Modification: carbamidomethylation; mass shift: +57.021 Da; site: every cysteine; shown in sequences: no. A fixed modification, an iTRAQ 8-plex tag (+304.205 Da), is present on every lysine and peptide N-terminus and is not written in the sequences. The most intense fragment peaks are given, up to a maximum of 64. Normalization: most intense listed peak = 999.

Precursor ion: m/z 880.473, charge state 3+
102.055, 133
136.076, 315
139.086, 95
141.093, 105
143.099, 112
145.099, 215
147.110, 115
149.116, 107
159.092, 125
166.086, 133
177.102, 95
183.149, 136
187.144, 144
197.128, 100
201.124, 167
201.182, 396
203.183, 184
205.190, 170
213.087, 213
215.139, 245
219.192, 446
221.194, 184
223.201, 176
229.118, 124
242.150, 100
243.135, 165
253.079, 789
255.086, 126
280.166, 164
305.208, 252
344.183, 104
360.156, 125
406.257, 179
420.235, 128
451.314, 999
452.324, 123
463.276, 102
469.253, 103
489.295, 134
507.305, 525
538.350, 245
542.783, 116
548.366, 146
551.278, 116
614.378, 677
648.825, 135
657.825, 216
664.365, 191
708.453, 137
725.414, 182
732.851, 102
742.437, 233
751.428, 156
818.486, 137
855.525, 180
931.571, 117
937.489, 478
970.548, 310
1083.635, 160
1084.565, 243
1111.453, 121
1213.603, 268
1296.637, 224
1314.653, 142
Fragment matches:
mz,ion
102.055,Imm-E
136.076,Imm-Y
187.144,internal TL-CO
197.128,internal TL-H2O
201.124,internal ID-CO
215.139,internal TL
229.118,internal ID
242.150,internal LQ
243.135,internal LE
344.183,internal ETL
406.257,b1
451.314,y1
489.295,b2-H2O
507.305,b2
614.378,y2
725.414,y3-NH3
742.437,y3
751.428,b4
855.525,y4
937.489,b6
970.548,y5
1083.635,y6
1084.565,b7
1213.603,b8
1296.637,b9-H2O
1314.653,b9
Proposed peptides:
* TTPFEGFETLEIDLQYK (prob. 99%)
PTMs: only the fixed ones | Theoretical neutral mass: 2638.3992 Da | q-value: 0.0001 | Neutral mass: 2638.397 Da | Cleavage: one end was not made by the enzyme

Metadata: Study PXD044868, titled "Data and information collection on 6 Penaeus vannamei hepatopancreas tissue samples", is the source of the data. The origin of the sample is Penaeus vannamei. Sample conditions: material: hepatopancreas; treatment: white spot syndrome virus infection; time: 12 h post infection. Digestion of the proteins employed trypsin. The instrument used was Q Exactive HF.